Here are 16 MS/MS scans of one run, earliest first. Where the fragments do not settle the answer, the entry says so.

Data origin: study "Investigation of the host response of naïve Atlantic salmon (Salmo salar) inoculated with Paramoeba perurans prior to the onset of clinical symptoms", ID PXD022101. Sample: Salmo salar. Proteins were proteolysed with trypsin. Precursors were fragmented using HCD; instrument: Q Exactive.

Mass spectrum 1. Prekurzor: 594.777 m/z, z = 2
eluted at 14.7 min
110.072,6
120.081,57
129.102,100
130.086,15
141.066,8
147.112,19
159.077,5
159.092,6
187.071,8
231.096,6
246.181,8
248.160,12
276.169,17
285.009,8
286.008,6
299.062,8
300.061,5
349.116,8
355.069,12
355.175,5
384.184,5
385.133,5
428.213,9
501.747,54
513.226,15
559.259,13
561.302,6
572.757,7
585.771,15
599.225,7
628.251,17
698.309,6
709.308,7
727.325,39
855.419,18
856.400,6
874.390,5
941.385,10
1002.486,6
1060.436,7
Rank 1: ADFKVDENTK and a sodium ion in place of a proton (+21.982 Da), position not fixed by the fragments (0.90)
Protein match: Alpha-1-antitrypsin homolog (LOC106608112, A0A1S3SAE4); Taxon: Salmo salar
Peak identities:
y1-18 129.102
imm. F 120.081
y8^2+ 501.747
y6 727.325
y1 147.112
y7 855.419
internal FK 276.169
y5 628.251
y1-17 130.086
y4 513.226
precursor-18^2+ 585.771
y9^2+ 559.259
y2 248.160
y7^2+ 428.213
b2 187.071
y6-18 709.308
b5 561.302
y8 1002.486
a2 159.077

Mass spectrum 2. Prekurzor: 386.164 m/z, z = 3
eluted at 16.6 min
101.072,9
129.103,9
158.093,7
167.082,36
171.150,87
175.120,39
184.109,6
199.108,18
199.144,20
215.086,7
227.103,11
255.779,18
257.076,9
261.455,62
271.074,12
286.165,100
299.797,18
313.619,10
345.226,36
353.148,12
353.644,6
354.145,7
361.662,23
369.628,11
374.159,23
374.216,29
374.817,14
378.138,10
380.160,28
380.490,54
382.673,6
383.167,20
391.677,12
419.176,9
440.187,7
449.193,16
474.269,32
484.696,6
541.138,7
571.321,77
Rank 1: QMDQLEAQR, carrying a potassium ion in place of a proton (+37.956 Da) at an undetermined site (0.25)
Peak identities:
precursor-17^3+ 380.490
y1 175.120
y3 374.216
precursor-18^3+ 380.160
y7^3+ 299.797
y7^2+ 449.193
a1 101.072
y1-17 158.093
y7-18^2+ 440.187
b4 541.138

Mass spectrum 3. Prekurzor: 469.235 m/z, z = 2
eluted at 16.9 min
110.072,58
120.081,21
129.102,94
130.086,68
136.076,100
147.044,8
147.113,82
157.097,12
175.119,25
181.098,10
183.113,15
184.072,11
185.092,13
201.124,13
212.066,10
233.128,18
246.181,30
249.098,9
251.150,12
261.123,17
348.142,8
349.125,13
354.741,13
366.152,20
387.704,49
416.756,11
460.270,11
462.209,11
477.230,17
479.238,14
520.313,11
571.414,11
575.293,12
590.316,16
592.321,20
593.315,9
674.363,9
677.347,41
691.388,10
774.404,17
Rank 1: YPSINSEK (0.75); alternatively YPSISNEK (0.10)
Another sequence also explains some of the peaks.
Peak identities (best match):
imm. Y 136.076
y1-18 129.102
y1 147.113
y1-17 130.086
y7^2+ 387.704
y6 677.347
a2 233.128
y4 477.230
y7 774.404
b2 261.123
y5 590.316
internal SI-18 183.113
internal PS 185.092
internal SI 201.124
internal PS-28 157.097

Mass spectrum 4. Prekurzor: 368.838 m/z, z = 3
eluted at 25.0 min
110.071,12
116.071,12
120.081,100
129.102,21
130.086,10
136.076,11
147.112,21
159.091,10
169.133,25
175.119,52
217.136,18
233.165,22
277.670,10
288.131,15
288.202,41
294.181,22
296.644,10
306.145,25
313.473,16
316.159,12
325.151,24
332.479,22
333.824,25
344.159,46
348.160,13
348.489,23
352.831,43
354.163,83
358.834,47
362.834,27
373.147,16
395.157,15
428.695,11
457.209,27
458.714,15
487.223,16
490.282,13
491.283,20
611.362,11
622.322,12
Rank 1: STQYLGELR with a calcium ion in place of two protons (+37.947 Da); the site is not settled (0.30)
Peak identities:
y1 175.119
y2 288.202
precursor-18^3+ 362.834
y7^3+ 306.145
y7^2+ 458.714
imm. Y 136.076

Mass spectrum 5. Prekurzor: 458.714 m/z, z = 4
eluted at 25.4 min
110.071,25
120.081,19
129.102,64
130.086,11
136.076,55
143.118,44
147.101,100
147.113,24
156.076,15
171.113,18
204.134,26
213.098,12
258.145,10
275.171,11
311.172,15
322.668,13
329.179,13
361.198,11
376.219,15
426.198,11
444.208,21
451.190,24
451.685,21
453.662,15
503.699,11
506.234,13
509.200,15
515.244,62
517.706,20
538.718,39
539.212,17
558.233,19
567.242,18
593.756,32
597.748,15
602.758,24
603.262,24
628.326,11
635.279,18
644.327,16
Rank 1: KEADAIAVDGGEVYTAGK with a calcium ion in place of two protons (+37.947 Da); the site is not settled (0.90)
Peak identities:
y1-18 129.102
b5 515.244
imm. Y 136.076
internal AV-28 143.118
y12-18^2+ 593.756
y2 204.134
y1 147.113
y12^2+ isotope 603.262
y12^2+ 602.758
b4 444.208
y10^2+ 517.706
y11-18^2+ 558.233
y11^2+ 567.242
internal AV 171.113
b3-18 311.172
y4 376.219
y10-17^2+ 509.200
b12^2+ 597.748
b3 329.179
b6 628.326
y3 275.171
y1-17 130.086
b4-18 426.198
b2 258.145

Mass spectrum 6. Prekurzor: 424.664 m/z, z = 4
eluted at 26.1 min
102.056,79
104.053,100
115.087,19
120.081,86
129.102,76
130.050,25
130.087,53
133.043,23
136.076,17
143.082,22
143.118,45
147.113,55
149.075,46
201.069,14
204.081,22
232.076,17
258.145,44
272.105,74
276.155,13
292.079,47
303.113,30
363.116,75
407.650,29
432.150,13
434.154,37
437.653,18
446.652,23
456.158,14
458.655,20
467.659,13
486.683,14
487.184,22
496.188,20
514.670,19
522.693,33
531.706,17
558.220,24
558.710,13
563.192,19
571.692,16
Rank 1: MC[Carbamidomethyl]AAEAAVSDDNFEK + a potassium ion in place of a proton (+37.956 Da) (site open) (0.90)
Protein match: Albumin 2 (alb2, Q03156); Taxon: Salmo salar
Peak identities:
imm. M 104.053
imm. F 120.081
imm. E 102.056
y1-18 129.102
b3 363.116
y1 147.113
y1-17 130.087
b2 292.079
y2-18 258.145
b4 434.154
internal C[Carbamidomethyl]AA 303.113
y10-18^2+ 558.220
imm. C(cam) 133.043
y7^2+ 446.652
internal C[Carbamidomethyl]A-28 204.081
internal AA 143.082
y8-18^2+ 487.184
y8^2+ 496.188
b5 563.192
internal AA-28 115.087
y7-18^2+ 437.653
internal C[Carbamidomethyl]A 232.076
y9^2+ 531.706
y2 276.155
y10-17^2+ 558.710

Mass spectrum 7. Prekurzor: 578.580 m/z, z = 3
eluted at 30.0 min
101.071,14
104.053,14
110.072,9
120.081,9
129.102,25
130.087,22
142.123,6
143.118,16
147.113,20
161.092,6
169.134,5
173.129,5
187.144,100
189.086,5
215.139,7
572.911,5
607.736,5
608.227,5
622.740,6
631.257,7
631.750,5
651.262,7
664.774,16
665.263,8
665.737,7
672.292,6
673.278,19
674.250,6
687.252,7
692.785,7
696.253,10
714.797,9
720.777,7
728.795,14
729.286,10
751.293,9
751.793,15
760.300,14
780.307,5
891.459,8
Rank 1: TIEEHFTNFGNQMK and a calcium ion in place of two protons (+37.947 Da), position not fixed by the fragments (0.40)
Peak identities:
a2 187.144
y1-18 129.102
y1-17 130.087
y1 147.113
y12-17^2+ 751.793
b12^2+ 728.795
imm. Q 101.071
y12^2+ 760.300
imm. M 104.053
imm. F 120.081
imm. H 110.072
y12-18^2+ 751.293
b2 215.139

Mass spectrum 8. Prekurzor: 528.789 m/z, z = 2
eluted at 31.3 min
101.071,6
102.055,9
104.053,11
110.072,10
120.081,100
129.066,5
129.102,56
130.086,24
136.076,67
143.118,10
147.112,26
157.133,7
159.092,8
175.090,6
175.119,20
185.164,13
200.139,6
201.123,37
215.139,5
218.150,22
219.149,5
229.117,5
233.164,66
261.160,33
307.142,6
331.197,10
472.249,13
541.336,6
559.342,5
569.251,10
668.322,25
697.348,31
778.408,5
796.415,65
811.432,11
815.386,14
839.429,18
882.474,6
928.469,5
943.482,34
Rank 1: LFVTNLEAK with a sodium ion in place of a proton (+21.982 Da); the site is not settled (0.90)
Protein match: Complement C3 (LOC106569365, A0A1S3LZ12); Taxon: Salmo salar
Peak identities:
imm. F 120.081
a2 233.164
y7 796.415
y1-18 129.102
y2-17 201.123
y8 943.482
b2 261.160
y6 697.348
y1 147.112
y1-17 130.086
y2 218.150
b7 839.429
y8^2+ 472.249
a7 811.432
y2-18 200.139
y7-18 778.408

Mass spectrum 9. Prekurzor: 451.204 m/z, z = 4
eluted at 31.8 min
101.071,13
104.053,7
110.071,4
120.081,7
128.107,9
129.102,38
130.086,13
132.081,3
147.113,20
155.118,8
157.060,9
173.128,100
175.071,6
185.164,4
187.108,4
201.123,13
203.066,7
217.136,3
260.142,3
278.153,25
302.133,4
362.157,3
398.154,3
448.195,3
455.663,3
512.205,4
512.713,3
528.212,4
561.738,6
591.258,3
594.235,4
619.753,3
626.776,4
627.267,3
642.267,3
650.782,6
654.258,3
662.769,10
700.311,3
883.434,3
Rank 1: TVSDVLDQQVGQTDMK with a calcium ion in place of two protons (+37.947 Da); the site is not settled (0.40)
Peak identities:
a2 173.128
y1-18 129.102
y2 278.153
y1 147.113
imm. Q 101.071
y1-17 130.086
b2 201.123
imm. M 104.053
internal SD 203.066
y11^2+ 650.782
internal SD-28 175.071
y10^2+ 594.235
internal VSD 302.133
internal VS 187.108
y2-18 260.142
y11-17^2+ 642.267
y12^2+ 700.311

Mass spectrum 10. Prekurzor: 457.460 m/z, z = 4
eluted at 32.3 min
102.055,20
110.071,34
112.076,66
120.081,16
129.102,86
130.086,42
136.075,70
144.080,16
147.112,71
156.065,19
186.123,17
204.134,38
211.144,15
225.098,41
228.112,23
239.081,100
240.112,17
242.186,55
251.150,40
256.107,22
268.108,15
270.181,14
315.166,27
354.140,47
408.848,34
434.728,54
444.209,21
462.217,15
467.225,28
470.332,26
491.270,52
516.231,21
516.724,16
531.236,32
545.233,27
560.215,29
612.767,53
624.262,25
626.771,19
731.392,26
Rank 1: not identified

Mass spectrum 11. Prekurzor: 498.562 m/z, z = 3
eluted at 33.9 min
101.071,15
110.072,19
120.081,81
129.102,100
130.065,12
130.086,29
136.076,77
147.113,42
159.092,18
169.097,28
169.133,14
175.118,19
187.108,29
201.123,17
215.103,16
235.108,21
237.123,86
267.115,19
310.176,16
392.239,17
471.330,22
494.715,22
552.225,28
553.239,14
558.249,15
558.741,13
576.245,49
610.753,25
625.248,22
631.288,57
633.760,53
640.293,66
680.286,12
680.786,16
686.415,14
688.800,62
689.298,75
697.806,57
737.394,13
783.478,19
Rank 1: VDFNKDWIQYK and a calcium ion in place of two protons (+37.947 Da), position not fixed by the fragments (0.90)
Protein match: Fibrinogen gamma chain (fgg, A0A1S3RF10); Taxon: Salmo salar
Peak identities:
y1-18 129.102
imm. F 120.081
imm. Y 136.076
y10-17^2+ 689.298
y9^2+ 640.293
y10-18^2+ 688.800
y10^2+ 697.806
y9-18^2+ 631.288
y1 147.113
a2 187.108
y1-17 130.086
imm. W 159.092
b2 215.103
y2 310.176
y8-17^2+ 558.249
imm. Q 101.071
y5 737.394

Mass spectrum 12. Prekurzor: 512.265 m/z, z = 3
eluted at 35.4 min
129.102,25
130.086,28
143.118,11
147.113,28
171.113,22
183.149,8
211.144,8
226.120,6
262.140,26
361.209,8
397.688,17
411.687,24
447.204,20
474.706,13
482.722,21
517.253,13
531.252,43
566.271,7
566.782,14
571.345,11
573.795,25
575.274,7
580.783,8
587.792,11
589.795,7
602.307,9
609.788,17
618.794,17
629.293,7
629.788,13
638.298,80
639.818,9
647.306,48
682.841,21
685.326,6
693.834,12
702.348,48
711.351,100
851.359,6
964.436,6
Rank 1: IGSGLVQEAAPLVDK plus a calcium ion in place of two protons (+37.947 Da), site not determined (0.40)
Peak identities:
y14^2+ 711.351
y14-18^2+ 702.348
y1-17 130.086
y1 147.113
y2 262.140
y1-18 129.102
b2 171.113
y13^2+ 682.841
a2 143.118
y5 571.345
y11-17^2+ 602.307
y3 361.209
b10 964.436

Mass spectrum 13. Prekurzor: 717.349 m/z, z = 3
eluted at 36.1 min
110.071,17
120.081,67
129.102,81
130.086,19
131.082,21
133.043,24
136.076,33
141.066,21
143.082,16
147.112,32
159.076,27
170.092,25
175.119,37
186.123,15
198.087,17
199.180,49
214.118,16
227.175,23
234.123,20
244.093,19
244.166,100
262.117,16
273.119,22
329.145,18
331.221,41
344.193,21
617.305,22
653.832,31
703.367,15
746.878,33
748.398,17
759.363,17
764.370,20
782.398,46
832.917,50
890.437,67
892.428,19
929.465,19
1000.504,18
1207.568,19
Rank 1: KIVC[Carbamidomethyl]EELGAAADGAFNC[Carbamidomethyl]VPK at M+1 (0.90)
Modified residues: carbamidomethylation on C4 and carbamidomethylation on C17; Monoisotopic mass: 2148.0344 Da
Peak identities:
y2 244.166
y1-18 129.102
imm. F 120.081
y1 147.112
imm. C(cam) 133.043
y5 617.305
y6 764.370
internal ADG 244.093
b8 929.465
y8 892.428
y1-17 130.086
b9 1000.504
internal AAAD 329.145
b6 759.363
internal AAA 214.118

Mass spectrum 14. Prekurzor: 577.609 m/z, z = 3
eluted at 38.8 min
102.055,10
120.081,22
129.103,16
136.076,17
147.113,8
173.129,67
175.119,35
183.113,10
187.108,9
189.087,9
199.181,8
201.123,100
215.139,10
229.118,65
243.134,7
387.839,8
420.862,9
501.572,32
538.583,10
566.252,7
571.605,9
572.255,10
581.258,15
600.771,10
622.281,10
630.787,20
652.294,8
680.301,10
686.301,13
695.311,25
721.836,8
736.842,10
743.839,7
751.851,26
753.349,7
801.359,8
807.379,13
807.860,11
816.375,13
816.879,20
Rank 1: no peptide assigned

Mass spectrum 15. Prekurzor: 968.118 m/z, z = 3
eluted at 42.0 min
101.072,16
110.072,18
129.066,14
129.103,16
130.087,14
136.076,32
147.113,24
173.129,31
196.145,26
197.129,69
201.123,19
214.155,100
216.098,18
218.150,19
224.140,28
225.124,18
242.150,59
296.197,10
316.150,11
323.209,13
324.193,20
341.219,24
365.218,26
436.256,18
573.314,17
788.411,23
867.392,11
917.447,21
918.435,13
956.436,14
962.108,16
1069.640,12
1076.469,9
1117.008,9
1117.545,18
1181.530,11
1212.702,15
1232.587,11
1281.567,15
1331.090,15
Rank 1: QLVSNENGDLVSQYTDSLESQHAFAK plus a sodium ion in place of a proton (+21.982 Da), site not determined (0.40)
Peak identities:
a2 214.155
b2 242.150
imm. Y 136.076
b2-18 224.140
y3 365.218
y1 147.113
b3 341.219
y7 788.411
y8 917.447
b3-17 324.193
y2 218.150
y2-17 201.123
b2-17 225.124
internal SQ 216.098
imm. H 110.072
y4 436.256
y5 573.314
a1 101.072
precursor-18^3+ 962.108
y1-18 129.103
y24^2+ 1331.090
y23^2+ 1281.567
y1-17 130.087
b3-18 323.209
y11 1232.587
internal DSL 316.150

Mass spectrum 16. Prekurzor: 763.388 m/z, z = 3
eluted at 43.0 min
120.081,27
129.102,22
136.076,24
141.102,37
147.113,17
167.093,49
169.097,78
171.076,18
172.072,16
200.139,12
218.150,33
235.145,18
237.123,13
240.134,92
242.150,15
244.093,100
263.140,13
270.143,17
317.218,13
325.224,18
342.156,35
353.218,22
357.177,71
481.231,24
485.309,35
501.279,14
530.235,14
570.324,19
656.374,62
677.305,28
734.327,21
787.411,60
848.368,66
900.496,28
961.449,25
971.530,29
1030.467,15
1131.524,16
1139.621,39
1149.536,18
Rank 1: H[Carbamidomethyl]FSTFGNLSTPAAIMGNPAVAK (0.65); alternatively [Carbamidomethyl]-HFSTFGNLSTPAAIMGNPAVAK (0.10)
The fragments leave the site open.
Peak identities (best match):
internal PAA 240.134
internal PA 169.097
internal STPA 357.177
b7 848.368
y7 656.374
y8 787.411
a1 167.093
y12 1139.621
internal PA-28 141.102
y5 485.309
b2 342.156
y2 218.150
y10 971.530
y9 900.496
b5 677.305
imm. F 120.081
b8 961.449
b8^2+ 481.231
y1-18 129.102
internal PAAI 353.218
b6 734.327
b10 1149.536
y1 147.113
internal TPA 270.143
internal GN 172.072
b10-18 1131.524
b9-18 1030.467
internal AVA 242.150
b4 530.235
y3 317.218
y2-18 200.139